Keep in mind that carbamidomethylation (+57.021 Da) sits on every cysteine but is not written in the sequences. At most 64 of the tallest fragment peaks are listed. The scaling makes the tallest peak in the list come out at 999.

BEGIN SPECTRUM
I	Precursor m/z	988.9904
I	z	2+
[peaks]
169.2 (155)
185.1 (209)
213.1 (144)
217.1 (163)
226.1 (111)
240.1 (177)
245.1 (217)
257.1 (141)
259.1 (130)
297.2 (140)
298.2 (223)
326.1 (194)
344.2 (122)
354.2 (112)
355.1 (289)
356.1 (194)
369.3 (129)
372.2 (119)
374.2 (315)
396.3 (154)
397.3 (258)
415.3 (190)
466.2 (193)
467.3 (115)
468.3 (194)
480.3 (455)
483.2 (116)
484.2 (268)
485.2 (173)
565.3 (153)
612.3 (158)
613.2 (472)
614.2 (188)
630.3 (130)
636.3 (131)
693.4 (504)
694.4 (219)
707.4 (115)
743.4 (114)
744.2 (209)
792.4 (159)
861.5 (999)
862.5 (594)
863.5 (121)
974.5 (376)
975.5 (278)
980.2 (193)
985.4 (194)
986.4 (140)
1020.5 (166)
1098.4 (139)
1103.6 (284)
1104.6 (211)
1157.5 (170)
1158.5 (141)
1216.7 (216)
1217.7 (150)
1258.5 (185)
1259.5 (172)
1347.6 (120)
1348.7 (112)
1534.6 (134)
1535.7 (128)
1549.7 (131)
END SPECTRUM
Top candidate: QQDEEMLELPAPAEVAAK[Label:13C(6)15N(2)]
How sure: near certain, 99%
Mods: a heavy SILAC label on K18 | Molecular formula: C78[13C]6H137N19[15N]2O31S | Error: +0.5 ppm | Cleavages seen: 11 of 17 | From protein: DNA mismatch repair protein Mlh1 (MLH1, P40692) | Taxon: Homo sapiens | Neutral mass: 1975.966 Da
Ions assigned:
m/z 226.1: y2
m/z 297.2: y3
m/z 396.3: y4
m/z 693.4: y7
m/z 861.5: y9
m/z 974.5: y10
m/z 1103.6: y11
m/z 1216.7: y12
m/z 1347.6: y13
m/z 257.1: b2
m/z 372.2: b3
m/z 630.3: b5
m/z 240.1: b2-NH3
m/z 354.2: b3-H2O
m/z 355.1: b3-NH3
m/z 483.2: b4-H2O
m/z 484.2: b4-NH3
m/z 612.3: b5-H2O
m/z 613.2: b5-NH3
m/z 744.2: b6-NH3
m/z 985.4: b8-H2O
m/z 1098.4: b9-H2O
m/z 344.2: a3
m/z 980.2: precursor-H2O 2+
m/z 614.2: b5-NH3 isotope
m/z 694.4: y7 isotope
m/z 862.5: y9 isotope
m/z 975.5: y10 isotope
m/z 1104.6: y11 isotope
m/z 1217.7: y12 isotope
m/z 1348.7: y13 isotope

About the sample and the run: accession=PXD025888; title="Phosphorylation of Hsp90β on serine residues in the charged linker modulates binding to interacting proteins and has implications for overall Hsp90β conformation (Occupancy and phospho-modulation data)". The sample originates from Homo sapiens. The instrument was Orbitrap Fusion. Expect fragment mass errors of up to 0.5 m/z.